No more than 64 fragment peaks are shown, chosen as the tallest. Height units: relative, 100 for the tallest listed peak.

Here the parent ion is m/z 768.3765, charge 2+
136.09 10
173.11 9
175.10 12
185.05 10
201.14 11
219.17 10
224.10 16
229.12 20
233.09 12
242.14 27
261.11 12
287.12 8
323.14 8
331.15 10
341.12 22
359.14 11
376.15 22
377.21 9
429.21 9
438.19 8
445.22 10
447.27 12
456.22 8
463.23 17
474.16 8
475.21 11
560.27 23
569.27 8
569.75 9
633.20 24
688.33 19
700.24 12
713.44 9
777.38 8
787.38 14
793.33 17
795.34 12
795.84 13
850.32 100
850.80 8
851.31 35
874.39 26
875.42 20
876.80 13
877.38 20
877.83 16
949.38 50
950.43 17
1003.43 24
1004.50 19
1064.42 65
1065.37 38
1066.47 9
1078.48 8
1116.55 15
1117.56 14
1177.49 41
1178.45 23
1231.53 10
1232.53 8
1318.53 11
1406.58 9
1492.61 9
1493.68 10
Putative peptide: GTTVLDVGC[Carbamidomethyl]GIGGSSR [99%]
Monoisotopic mass: 1534.7410 Da
Mass error: -1.6 ppm
Explained intensity: 45%
Protein: Methyltransferase type 11 (Tery_2173, Q113B9)
Location: 92-107
Measured neutral mass: 1534.738 Da
Residues whose order the peaks leave open: G1-V4, G10-I11, G12-S15
Fragment ions:
175.10  y1
242.14  b3-H2O
331.15  a4 or y3-H2O
341.12  b4-H2O
359.14  b4
445.22  y5-H2O
463.23  y5
475.21  y10(2+)
569.27  b6-H2O
633.20  y7
793.33  y8
850.32  y9
949.38  y10
950.43  y10 iso1
1064.42  y11
1065.37  y11 iso1
1177.49  y12
1178.45  y12 iso1

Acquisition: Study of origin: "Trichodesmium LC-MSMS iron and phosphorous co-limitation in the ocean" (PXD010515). Sample organism: Trichodesmium erythraeum IMS101. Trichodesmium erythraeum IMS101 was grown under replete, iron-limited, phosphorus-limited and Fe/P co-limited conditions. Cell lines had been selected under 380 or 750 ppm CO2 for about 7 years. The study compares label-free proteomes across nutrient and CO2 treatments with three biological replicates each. Experimental condition: strain: IMS101. The sample was digested using trypsin. The instrument used was Orbitrap Fusion. Fragment m/z values are accurate only to about 0.5.